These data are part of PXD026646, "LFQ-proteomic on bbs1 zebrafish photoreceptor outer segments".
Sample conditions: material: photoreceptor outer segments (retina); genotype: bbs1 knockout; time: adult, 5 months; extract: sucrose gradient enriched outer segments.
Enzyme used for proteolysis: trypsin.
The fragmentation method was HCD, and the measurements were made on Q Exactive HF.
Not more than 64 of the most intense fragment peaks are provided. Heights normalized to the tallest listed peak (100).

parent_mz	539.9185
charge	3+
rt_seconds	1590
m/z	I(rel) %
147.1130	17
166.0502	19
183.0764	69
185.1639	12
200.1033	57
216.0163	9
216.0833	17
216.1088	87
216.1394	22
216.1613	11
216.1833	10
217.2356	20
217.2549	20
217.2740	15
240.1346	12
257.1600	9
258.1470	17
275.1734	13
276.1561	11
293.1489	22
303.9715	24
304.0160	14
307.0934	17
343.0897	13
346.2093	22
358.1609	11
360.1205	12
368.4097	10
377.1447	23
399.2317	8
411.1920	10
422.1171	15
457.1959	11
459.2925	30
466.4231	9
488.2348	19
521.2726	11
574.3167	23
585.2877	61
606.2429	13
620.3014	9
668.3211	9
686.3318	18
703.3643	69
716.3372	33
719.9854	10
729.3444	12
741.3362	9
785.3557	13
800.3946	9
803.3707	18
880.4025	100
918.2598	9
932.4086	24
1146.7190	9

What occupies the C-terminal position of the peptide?
Lysine, K.

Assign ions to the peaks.
m/z 147.1130: y1
m/z 276.1561: y2
m/z 488.2348: y4
m/z 585.2877: y5
m/z 293.1489: y5²⁺
m/z 686.3318: y6
m/z 399.2317: b3
m/z 716.3372: b6
m/z 803.3707: b7
m/z 932.4086: b8
m/z 258.1470: y2-H2O
m/z 668.3211: y6-H2O
m/z 785.3557: b7-H2O

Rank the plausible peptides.
LREAMDSETPPDEK [almost certain, 99%]